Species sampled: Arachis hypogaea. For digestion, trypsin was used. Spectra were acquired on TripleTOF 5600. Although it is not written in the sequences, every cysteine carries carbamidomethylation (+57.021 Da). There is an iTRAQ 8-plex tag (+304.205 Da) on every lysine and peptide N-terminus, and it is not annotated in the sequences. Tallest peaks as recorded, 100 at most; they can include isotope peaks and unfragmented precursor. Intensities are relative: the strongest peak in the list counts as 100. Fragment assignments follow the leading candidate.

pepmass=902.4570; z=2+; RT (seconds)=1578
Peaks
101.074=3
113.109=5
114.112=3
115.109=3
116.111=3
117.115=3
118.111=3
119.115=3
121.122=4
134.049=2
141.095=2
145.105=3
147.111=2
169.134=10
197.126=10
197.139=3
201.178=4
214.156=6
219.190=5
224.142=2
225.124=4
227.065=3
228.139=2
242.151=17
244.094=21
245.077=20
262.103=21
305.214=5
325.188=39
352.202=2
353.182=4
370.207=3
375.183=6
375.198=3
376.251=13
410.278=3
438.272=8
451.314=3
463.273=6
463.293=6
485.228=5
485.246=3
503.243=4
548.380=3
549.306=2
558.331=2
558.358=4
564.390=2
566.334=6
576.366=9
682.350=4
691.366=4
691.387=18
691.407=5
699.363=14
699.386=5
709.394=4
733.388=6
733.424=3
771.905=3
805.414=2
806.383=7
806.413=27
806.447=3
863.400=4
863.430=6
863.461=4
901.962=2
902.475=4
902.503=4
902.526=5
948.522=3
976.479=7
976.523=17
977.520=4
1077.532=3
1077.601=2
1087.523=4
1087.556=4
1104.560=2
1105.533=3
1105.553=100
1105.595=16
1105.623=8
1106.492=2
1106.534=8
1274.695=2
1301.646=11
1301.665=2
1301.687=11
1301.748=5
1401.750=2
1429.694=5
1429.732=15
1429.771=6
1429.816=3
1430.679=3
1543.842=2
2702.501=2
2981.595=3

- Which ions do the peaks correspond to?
  - y2 +QD, 262.103
- y3 +I, 375.183
- y4 +Q, 503.243
- y6 +PV, 699.363
- b1 +A, 376.251
- b2 +S, 463.273
- b3 +I, 576.366
- b4 +D, 691.387
- b5 +N[Deamidated], 806.413
- b6 +G, 863.430
- b7 +L, 976.523
- b8 +E, 1105.553
- b10 +PV, 1301.687
- b11 +Q, 1429.732
- y2-H2O, 244.094
- y2-NH3, 245.077
- y4-H2O, 485.228
- y6-NH3, 682.350
- b3-H2O, 558.358
- b8-H2O, 1087.556
- a3, 548.380
- a7, 948.522
- a11, 1401.750
- int(PV-CO), 169.134
- int(PV), 197.126
- int(QIQ), 370.207
- reporter ion, 113.109
- reporter ion, 114.112
- reporter ion, 115.109
- reporter ion, 116.111
- reporter ion, 117.115
- reporter ion, 118.111
- reporter ion, 119.115
- reporter ion, 121.122
- b7 iso1, 977.520

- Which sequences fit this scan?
  ASIDN[Deamidated]GLEPVQIQD
ID confidence: very high, 99%

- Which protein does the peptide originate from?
  Uncharacterized protein (Ahy_A05g021779, A0A445CYG4), residues 349 to 362; the same sequence is also encoded elsewhere (other genes: 1).

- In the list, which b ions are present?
  b1, b2, b3, b4, b5, b6, b7, b8, b10 and b11.

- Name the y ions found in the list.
  y2, y3, y4 and y6.